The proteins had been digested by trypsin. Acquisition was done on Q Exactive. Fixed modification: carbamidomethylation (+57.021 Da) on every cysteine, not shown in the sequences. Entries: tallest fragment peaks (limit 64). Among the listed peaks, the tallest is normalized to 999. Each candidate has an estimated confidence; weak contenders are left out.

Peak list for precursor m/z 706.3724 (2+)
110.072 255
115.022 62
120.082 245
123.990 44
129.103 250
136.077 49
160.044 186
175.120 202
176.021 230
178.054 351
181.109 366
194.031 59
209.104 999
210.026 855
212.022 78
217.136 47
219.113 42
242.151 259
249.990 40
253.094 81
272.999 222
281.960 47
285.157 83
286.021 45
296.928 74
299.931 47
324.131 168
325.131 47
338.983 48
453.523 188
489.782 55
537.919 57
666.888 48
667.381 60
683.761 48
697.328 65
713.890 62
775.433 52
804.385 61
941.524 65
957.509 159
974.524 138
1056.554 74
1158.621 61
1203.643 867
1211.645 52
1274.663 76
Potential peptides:
#1 HAPSMLTSDIALR, probability 0.90
Modified residues: none; Formula: C60H102N18O19S; Explained intensity: 37%; Stretches of unproven order: P3-L6, T7-L12
Labelled peaks: 110.072 imm H, 175.120 y(1), 181.109 a(2), 209.104 b(2), 775.433 y(7), 1203.643 y(11), 1274.663 y(12)